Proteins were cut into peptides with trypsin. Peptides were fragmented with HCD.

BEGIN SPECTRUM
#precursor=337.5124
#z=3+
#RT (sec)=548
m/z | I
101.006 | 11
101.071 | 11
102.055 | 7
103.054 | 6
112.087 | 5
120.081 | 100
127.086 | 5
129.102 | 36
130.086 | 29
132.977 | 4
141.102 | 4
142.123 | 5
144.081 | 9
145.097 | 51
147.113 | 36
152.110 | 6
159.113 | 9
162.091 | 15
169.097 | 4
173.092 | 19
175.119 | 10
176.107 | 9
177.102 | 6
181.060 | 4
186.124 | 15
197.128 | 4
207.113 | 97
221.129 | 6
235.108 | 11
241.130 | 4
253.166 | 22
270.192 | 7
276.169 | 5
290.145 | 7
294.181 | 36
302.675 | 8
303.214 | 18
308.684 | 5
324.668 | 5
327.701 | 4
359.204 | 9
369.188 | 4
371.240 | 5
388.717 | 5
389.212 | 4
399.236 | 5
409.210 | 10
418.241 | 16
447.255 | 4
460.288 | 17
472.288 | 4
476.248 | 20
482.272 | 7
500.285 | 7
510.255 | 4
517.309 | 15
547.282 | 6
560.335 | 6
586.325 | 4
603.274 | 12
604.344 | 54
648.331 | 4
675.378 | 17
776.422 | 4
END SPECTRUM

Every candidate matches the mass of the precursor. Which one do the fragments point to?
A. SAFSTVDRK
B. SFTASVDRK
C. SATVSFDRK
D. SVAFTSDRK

Chosen: B (SFTASVDRK).

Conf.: very strong
Matched peaks: R-NH3 immonium at 112.09 | F immonium at 120.08 | y1-H2O at 129.10 | y1-NH3 at 130.09 | internal TA-CO at 145.10 | y1 at 147.11 | y2++ at 152.11 | internal TA at 173.09 | a2 at 207.11 | b2 at 235.11 | y5++ at 302.68 | y2 at 303.21 | y7++ at 388.72 | y3 at 418.24 | y4-NH3 at 500.29 | y4 at 517.31 | y5-H2O at 586.33 | y5 at 604.34 | y6 at 675.38 | y7 at 776.42